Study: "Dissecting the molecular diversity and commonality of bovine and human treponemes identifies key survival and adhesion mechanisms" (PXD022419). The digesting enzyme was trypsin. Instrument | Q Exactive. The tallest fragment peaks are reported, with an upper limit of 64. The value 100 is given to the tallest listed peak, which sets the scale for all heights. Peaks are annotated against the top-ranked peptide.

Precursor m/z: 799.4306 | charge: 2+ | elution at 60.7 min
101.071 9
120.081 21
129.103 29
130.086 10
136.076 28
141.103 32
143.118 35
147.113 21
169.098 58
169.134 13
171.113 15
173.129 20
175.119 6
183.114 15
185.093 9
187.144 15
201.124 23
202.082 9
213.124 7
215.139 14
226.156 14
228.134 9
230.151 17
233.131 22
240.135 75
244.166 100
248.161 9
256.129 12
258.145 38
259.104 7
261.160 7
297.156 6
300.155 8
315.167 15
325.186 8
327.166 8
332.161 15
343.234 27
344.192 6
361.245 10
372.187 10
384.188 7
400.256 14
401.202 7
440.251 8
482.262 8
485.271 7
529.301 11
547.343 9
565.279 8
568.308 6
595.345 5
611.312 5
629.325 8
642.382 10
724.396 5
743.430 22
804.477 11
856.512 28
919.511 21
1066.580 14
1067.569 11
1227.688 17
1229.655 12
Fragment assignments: y1+ +K at 147.113 | y2+ +T at 248.161 | y3+ +L at 361.245 | y5+ +SV at 547.343 | y8+ +TGV at 804.477 | y9+ +D at 919.511 | y10+ +F at 1066.580 | y11+ +Y at 1229.655 | b2+ +IS at 201.124 | y1-H2O+ at 129.103 | y1-NH3+ at 130.086 | y2-H2O+ at 230.151 | y3-H2O+ at 343.234 | b2-H2O+ at 183.114 | a2+ at 173.129 | internal-SPA at 256.129 | internal-PAY at 332.161 | Imm-F at 120.081 | Imm-Y at 136.076
Peptide: ISPAYFDTGVSVLTK [99%]
Molecular formula: C74H116N16O23 | Share of listed intensity explained: 30% | Backbone bonds with an ion: 9 of 14 | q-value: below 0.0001 | Protein match: Substrate-binding domain-containing protein (FUT82_05760, A0A0B7GZW5) | Location: 284-298 | Observed mass: 1596.847 Da
Probably co-isolated: ISGIGSNILTIEGVPK, 2+, precursor 799.46. Ions: y2+ at 244.166 | b3+ at 258.145 | y4+ at 400.256 | y5+ at 529.301 | b7+ at 629.325 | y6+ at 642.382 | y7+ at 743.430 | y8+ at 856.512